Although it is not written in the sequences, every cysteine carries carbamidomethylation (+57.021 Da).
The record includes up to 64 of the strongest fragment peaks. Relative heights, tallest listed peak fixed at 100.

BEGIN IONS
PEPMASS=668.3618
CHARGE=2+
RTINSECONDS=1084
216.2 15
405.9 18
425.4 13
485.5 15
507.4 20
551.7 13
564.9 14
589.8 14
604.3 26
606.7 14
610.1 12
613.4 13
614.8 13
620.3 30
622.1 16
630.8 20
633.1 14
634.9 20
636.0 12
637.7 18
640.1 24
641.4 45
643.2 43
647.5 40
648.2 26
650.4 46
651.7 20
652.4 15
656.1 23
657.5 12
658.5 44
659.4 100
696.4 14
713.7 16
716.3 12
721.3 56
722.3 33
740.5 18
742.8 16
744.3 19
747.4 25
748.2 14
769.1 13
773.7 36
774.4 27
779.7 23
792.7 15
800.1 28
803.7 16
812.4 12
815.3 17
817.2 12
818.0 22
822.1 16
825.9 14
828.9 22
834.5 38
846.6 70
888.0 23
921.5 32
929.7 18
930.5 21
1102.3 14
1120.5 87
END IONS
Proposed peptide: SQAQSLTITTTGK, 0.99
PTMs: none; Mass error: +3.7 ppm; From protein: Mannose-specific adhesin, LPXTG-motif cell wall anchor (msa, F9UN23); Protein's organism: Lactiplantibacillus plantarum; Neutral mass: 1334.709 Da
Annotated peaks: 659.4 is prec-H2O(2+) | 1120.5 is y11 | 721.3 is y7 | 834.5 is y8 | 722.3 is y7 iso1 | 921.5 is y9 | 620.3 is y6 | 930.5 is b9 | 507.4 is y5 | 216.2 is b2 | 812.4 is b8-NH3 | 716.3 is b7

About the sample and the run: Sample from Lactiplantibacillus plantarum WCFS1. Culture supernatant proteins TCA-precipitated, SDS-PAGE, five gel slices per sample, in-gel trypsin digestion, C18 cleanup, nanoLC (EASY-nLC) on LTQ Orbitrap XL, label-free quantitation. Proteolysis was carried out with trypsin. Peptides were fragmented with CID. Fragment tolerance: 0.5 m/z.